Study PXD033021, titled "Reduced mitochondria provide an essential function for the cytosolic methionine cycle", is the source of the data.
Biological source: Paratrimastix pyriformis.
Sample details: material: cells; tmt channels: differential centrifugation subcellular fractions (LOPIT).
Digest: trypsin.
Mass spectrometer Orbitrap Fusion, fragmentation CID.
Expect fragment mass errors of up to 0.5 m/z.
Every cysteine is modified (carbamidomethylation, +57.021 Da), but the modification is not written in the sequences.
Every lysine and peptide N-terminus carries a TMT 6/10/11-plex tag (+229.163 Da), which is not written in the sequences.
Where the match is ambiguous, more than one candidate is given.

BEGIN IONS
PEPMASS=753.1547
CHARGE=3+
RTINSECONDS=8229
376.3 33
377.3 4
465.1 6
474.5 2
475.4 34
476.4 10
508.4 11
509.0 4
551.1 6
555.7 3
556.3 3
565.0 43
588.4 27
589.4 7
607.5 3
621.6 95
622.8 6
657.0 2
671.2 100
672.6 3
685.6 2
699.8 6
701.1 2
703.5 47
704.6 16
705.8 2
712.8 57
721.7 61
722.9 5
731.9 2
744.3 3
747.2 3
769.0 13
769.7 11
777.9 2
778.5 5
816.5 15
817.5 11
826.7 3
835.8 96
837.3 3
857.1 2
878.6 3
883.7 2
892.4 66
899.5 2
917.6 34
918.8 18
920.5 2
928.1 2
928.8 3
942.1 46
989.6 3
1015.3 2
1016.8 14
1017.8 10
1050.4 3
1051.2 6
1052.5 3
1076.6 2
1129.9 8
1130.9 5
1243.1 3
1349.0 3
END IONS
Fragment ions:
376.3 → y1
377.3 → y1 isotope
475.4 → y2
476.4 → y2 isotope
508.4 → b5 2+
509.0 → y7 2+
565.0 → b6 2+
588.4 → y3
589.4 → y3 isotope
621.6 → b7 2+
671.2 → b8 2+
703.5 → y4
704.6 → y4 isotope
721.7 → b9 2+
769.0 → b10-H2O 2+
816.5 → y5
835.8 → b11 2+ or y13 2+
892.4 → b12 2+
899.5 → y6-H2O
917.6 → y6
918.8 → y6 isotope
928.8 → b4
942.1 → b13 2+
1016.8 → y7
1017.8 → y7 isotope
1129.9 → y8
1130.9 → y8 isotope
Candidate peptides:
1) KNVQSLLVTLDLVK (near certain)
Molecular formula: C95[13C]12H188N21[15N]3O27
Calculated monoisotopic mass: 2256.4389 Da
Mass error: +1.5 ppm
Protein: Coiled-coil domain-containing protein 47 (PAPYR_8039, A0ABQ8UEV3)
Position in protein: 113-126
Precursor neutral mass: 2256.442 Da
Order not shown by the fragments: K1-Q4